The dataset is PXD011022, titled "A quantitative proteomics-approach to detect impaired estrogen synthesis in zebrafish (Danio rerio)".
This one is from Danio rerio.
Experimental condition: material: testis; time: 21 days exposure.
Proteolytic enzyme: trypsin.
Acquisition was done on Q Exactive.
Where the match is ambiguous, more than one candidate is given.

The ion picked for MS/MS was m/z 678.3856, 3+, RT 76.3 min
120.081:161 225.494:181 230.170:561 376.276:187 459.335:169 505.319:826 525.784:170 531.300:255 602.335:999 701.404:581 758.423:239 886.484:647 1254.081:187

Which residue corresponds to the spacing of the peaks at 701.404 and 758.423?
With a residue mass of 57.021, glycine (G) matches the gap of 57.019.

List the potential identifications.
* [TMT6plex]-AETAVGQLLDTTVEK[TMT6plex] | secure

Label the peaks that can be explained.
376.276 [y1+ +K[TMT6plex]] | 505.319 [y2+ +E] | 531.300 [b3+ +[TMT6plex]-AET] | 602.335 [b4+ +A] | 701.404 [b5+ +V] | 758.423 [b6+ +G] | 886.484 [b7+ +Q] | 230.170 [whole tag]